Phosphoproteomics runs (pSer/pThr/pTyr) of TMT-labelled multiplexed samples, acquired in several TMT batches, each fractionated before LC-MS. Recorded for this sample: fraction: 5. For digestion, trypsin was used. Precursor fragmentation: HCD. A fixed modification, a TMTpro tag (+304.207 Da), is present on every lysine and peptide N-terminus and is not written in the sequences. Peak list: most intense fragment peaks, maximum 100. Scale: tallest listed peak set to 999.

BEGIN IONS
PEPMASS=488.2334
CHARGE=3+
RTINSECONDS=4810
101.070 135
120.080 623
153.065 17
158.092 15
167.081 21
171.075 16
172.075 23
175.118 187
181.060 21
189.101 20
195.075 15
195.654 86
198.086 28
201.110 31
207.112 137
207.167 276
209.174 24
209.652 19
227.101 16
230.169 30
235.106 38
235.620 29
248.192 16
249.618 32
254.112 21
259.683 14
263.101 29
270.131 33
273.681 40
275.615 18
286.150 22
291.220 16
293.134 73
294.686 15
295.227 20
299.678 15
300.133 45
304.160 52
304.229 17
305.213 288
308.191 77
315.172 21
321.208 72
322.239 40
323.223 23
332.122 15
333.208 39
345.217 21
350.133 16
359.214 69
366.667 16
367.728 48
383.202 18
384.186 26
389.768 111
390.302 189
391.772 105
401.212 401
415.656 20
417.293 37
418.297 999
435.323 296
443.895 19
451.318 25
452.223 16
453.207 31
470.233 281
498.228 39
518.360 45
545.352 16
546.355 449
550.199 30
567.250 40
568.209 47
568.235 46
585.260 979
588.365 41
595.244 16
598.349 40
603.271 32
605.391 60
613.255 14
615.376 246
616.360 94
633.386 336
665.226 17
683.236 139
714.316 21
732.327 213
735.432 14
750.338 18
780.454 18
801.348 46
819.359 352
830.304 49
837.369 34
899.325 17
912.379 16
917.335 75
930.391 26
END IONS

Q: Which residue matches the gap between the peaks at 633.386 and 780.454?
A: The spacing of 147.068 matches phenylalanine (F), whose residue mass is 147.068.

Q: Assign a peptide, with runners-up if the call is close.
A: LQSFDS[+79.9663]PER
Match probability: 0.99

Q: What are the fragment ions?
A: 175.12 -> y1, 304.16 -> y2, 401.21 -> y3, 201.11 -> y3++, 568.21 -> y4, 683.24 -> y5, 830.30 -> y6, 415.66 -> y6++, 917.34 -> y7, 418.30 -> b1, 546.36 -> b2, 633.39 -> b3, 780.45 -> b4, 158.09 -> y1-NH3, 286.15 -> y2-H2O, 383.20 -> y3-H2O, 384.19 -> y3-NH3, 470.23 -> y4-H3PO4, 550.20 -> y4-H2O, 235.62 -> y4-H3PO4++, 585.26 -> y5-H3PO4, 665.23 -> y5-H2O, 293.13 -> y5-H3PO4++, 732.33 -> y6-H3PO4, 366.67 -> y6-H3PO4++, 819.36 -> y7-H3PO4, 899.33 -> y7-H2O, 615.38 -> b3-H2O, 616.36 -> b3-NH3, 390.30 -> a1, 518.36 -> a2, 605.39 -> a3, 207.11 -> int. SF-CO, 227.10 -> int. PE, 235.11 -> int. SF, 263.10 -> int. FD, 332.12 -> int. SFD-H2O, 350.13 -> int. SFD, 101.07 -> imm(Q), 120.08 -> imm(F), 305.21 -> whole tag

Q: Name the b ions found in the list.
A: b1, b2, b3 and b4.